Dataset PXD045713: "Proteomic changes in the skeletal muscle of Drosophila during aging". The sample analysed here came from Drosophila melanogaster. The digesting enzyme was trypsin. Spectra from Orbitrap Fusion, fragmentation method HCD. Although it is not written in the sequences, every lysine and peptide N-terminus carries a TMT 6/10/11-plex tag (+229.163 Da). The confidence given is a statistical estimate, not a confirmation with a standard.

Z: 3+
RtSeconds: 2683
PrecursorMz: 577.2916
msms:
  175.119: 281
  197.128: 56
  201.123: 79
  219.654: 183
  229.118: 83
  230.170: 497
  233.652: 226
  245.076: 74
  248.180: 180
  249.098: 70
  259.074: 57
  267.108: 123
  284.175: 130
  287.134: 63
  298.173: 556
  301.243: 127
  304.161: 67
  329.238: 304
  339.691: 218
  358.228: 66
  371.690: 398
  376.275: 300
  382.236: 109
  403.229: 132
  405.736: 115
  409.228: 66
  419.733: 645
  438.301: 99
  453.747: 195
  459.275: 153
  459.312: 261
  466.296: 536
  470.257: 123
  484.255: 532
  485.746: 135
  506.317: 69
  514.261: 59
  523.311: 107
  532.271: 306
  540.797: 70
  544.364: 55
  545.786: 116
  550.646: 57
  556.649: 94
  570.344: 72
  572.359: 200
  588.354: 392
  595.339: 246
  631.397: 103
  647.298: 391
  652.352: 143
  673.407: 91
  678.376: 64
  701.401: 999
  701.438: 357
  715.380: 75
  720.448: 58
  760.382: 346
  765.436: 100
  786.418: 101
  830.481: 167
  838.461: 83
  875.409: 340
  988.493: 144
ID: VHEM(+15.99)LDIDEVER (confidence 99%)
Modifications: oxidation on M4; Calculated mass: 1728.8555 Da; Mass error: -1.5 ppm; Intensity explained: 42%; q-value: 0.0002
Annotation:
y1: 175.119
intact tag: 230.170
b2^2+: 233.652
y2-NH3: 287.134
b3^2+: 298.173
a1: 301.243
y2: 304.161
b1: 329.238
b4^2+: 371.690
y3: 403.229
a2: 438.301
b2: 466.296
b6^2+: 485.746
y4-H2O: 514.261
y4: 532.271
b3: 595.339
y5: 647.298
b4-CH4SO: 678.376
y6: 760.382
y7: 875.409
y8: 988.493
Probably co-isolated: QTIEHEIEM(+15.99)K (3+), giving y1 376.275, b2 459.275, y2 523.311, b3 572.359, y3 652.352, b4 701.401, y4 765.436, b5 838.461